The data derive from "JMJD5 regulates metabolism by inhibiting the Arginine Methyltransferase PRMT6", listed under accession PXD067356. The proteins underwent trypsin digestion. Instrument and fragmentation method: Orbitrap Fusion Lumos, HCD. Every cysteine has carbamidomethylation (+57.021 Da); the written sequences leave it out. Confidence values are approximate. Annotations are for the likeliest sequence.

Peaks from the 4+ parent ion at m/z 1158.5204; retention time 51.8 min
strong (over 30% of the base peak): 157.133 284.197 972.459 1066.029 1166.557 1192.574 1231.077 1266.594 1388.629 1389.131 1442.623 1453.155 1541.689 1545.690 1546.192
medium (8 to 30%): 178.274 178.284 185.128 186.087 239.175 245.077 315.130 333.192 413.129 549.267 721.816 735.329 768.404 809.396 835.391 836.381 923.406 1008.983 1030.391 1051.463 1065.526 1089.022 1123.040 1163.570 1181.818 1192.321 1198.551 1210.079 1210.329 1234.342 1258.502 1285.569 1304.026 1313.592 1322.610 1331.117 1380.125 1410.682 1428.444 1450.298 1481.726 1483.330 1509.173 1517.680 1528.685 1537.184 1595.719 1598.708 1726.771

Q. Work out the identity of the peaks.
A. 333.192 (y2), 549.267 (y4), 735.329 (y6), 836.381 (y7), 923.406 (y8), 1051.463 (y9), 1285.569 (y11), 835.391 (y14^2+), 1008.983 (y17^2+), 1065.526 (y18^2+), 1123.040 (y19^2+), 1166.557 (y20^2+), 1231.077 (y21^2+), 1266.594 (y22^2+), 1331.117 (y23^2+), 1388.629 (y24^2+), 1453.155 (y25^2+), 1545.690 (y27^2+), 185.128 (b2), 284.197 (b3), 809.396 (b7), 972.459 (b8), 1198.551 (b10), 1313.592 (b11), 1442.623 (b12), 721.816 (b12^2+), 1541.689 (b13), 1598.708 (b14), 1726.771 (b15), 1322.610 (y23-NH3^2+), 1380.125 (y24-NH3^2+), 1537.184 (y27-NH3^2+), 157.133 (a2), 186.087 (GQ internal), 245.077 (ED internal), 315.130 (GQE internal), 1066.029 (y18^2+ iso1), 1389.131 (y24^2+ iso1), 1546.192 (y27^2+ iso1)

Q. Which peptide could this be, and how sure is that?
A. ALVLDCHYPEDEVGQEDEAESDIFSIREVSFQSTGESEWK
How sure: very high

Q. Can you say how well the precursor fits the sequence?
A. theoretical_mz=1158.5224; error=-1.7 ppm.

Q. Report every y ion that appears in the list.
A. y2, y4, y6, y7, y8, y9, y11, y14, y17, y18, y19, y20, y21, y22, y23, y24, y25 and y27.

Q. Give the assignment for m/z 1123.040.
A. The ion y19^2+ gives the peak at m/z 1123.040; it corresponds to the last 19 residues (DIFSIREVSFQSTGESEWK), charge 2+.

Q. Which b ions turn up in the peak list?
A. b2, b3, b7, b8, b10, b11, b12, b13, b14 and b15.